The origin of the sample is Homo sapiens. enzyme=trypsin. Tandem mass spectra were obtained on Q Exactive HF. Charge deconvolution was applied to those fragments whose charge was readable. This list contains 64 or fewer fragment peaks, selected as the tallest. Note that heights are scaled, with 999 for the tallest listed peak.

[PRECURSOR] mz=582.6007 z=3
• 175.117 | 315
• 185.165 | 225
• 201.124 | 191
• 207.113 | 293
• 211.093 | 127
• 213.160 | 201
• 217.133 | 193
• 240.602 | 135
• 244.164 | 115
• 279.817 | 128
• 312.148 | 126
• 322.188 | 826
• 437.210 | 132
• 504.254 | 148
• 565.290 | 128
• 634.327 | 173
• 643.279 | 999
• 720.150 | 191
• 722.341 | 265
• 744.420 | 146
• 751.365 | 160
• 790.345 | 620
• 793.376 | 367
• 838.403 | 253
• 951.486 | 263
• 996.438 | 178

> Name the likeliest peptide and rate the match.
RNEQDFYAAVDDFR
Certainty: confident

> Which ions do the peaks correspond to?
y1+ (175.117), y2+ (322.188), y3+ (437.210), b5+ (643.279), y6+ (722.341), b6+ (790.345), y7+ (793.376)

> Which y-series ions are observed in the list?
y1, y2, y3, y6 and y7.

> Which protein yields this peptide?
Protein ECT2 (ECT2, Q9H8V3), residues 250 to 263.

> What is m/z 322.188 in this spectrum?
The ion y2+ accounts for m/z 322.188: the last 2 residues (FR), charge 1+.

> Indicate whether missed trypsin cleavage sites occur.
Total missed: 1 (after R1).